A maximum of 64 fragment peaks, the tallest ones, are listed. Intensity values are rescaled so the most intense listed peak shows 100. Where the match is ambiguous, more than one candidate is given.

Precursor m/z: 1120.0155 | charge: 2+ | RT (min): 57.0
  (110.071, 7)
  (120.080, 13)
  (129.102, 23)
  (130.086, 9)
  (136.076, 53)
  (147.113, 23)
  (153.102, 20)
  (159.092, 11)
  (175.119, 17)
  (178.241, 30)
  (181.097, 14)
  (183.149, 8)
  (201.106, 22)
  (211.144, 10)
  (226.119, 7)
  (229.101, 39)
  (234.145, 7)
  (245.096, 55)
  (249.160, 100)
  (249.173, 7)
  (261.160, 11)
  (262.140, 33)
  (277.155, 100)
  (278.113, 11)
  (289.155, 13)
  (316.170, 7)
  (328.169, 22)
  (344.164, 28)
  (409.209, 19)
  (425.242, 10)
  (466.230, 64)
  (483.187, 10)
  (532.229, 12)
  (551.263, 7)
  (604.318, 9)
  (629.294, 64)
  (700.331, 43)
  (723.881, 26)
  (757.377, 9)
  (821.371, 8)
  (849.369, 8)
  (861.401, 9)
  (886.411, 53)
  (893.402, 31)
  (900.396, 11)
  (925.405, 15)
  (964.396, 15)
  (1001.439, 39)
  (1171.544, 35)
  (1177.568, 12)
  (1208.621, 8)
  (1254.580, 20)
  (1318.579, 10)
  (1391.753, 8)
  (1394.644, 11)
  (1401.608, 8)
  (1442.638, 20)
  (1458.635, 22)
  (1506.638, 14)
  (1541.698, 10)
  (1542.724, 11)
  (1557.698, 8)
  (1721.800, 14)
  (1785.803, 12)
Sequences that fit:
- IYLPM(+15.99)VGMM(+15.99)GIDWAYGFDK	fairly confident
- IYLPM(+15.99)VGM(+15.99)MGIDWAYGFDK	doubtful
The peaks do not settle the modification site.
Mods: oxidation on M5 and oxidation on M9 | Precursor error: -1.6 ppm | Bonds covered: 13 of 18 | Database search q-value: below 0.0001 | Precursor neutral mass: 2238.016 Da
Marked peaks (best match): 277.155 is b2+, 249.160 is a2+, 629.294 is y5+, 466.230 is y4+, 245.096 is PM(+15.99) internal, 886.411 is y7+, 136.076 is immonium Y, 700.331 is y6+, 1001.439 is y8+, 1171.544 is y10+, 262.140 is y2+, 893.402 is y16-CH4SO++, 344.164 is PM(+15.99)V internal, 147.113 is y1+, 129.102 is y1-H2O+, 1442.638 is y13-CH4SO+, 1254.580 is y11-CH4SO+, 409.209 is y3+, 925.405 is y16++, 1506.638 is y13+, 120.080 is immonium F, 1785.803 is y16-CH4SO+, 532.229 is PM(+15.99)VGM internal, 159.092 is immonium W, 211.144 is LP internal, 1318.579 is y11+, 483.187 is YGFD internal, 130.086 is y1-NH3+, 183.149 is LP-CO internal

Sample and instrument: The sample derives from Prevotella intermedia ATCC 25611 = DSM 20706. Sample conditions: strain: ATCC 25611; medium: brain-heart infusion and tryptic soy broth with hemin, vitamin K and cysteine; time: 24 h growth. Protein digestion was performed with trypsin. Instrument used: Orbitrap Fusion Lumos.